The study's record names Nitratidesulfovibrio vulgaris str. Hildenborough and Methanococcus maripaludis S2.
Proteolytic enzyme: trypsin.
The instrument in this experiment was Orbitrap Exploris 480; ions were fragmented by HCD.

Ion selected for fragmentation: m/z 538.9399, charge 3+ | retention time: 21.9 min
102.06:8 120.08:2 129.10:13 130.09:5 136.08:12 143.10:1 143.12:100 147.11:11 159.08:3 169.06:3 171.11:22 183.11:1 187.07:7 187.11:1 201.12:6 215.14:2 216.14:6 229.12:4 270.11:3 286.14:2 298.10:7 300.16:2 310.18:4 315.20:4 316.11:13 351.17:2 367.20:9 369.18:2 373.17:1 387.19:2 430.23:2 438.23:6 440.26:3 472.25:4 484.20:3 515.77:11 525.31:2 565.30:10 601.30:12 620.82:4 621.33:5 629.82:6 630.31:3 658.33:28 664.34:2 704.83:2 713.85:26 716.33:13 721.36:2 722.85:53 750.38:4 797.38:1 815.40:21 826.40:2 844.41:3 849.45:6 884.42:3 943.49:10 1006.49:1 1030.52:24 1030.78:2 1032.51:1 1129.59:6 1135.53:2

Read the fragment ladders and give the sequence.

Precursor: m/z 538.9399; charge: 3+; neutral mass: 1613.798 Da.

Stepping through the y ions from the C-terminus, beginning from water plus a proton (19.018):
y1 147.11: +128.09 = K
y2 310.18: +163.07 = Y
y3 367.20: +57.02 = G
y4 438.23: +71.03 = A
y5 601.30: +163.07 = Y
y6 716.33: +115.03 = D
y7 815.40: +99.07 = V
y8 943.49: +128.09 = K
y9 1030.52: +87.03 = S
y10 1129.59: +99.07 = V
Step from the last y ion to MH+: 485.22 = an unread stretch

b ions, from the N-terminus, starting at a proton (1.007):
b2 171.11: +170.10 = a gap that fits A + V, or G + L/I (order open)
b3 300.16: +129.05 = E

b 300.16 plus y 1129.59 differs from the neutral mass plus two protons by 186.06 = a gap that fits W, or A + D, or E + G (order open)

These singly charged ions give only part of the sequence: [170.10 Da]E[186.06 Da]VSKVDYAGYK.

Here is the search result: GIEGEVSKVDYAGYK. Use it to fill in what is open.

GI weighs 170.106, for the gap of 170.10.
GE weighs 186.064, for the gap of 186.06.
Calculated mass 1613.794 Da; observed 1613.798 Da.

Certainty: 0.99
Assigned peaks: 147.11 (y1), 310.18 (y2), 367.20 (y3), 438.23 (y4), 601.30 (y5), 716.33 (y6), 815.40 (y7), 943.49 (y8), 472.25 (y8 2+), 1030.52 (y9), 515.77 (y9 2+), 1129.59 (y10), 565.30 (y10 2+), 629.82 (y11 2+), 658.33 (y12 2+), 722.85 (y13 2+), 171.11 (b2), 300.16 (b3), 129.10 (y1-H2O), 130.09 (y1-NH3), 797.38 (y7-H2O), 620.82 (y11-H2O 2+), 713.85 (y13-H2O 2+), 143.12 (a2), 159.08 (int. EG-CO), 169.06 (int. EG-H2O), 187.07 (int. EG), 187.11 (int. VS), 201.12 (int. EV-CO), 216.14 (int. SK), 229.12 (int. EV), 286.14 (int. GEV), 298.10 (int. EGE-H2O), 315.20 (int. VSK), 316.11 (int. EGE), 373.17 (int. GEVS), 430.23 (int. SKVD), 102.06 (Imm-E), 136.08 (Imm-Y)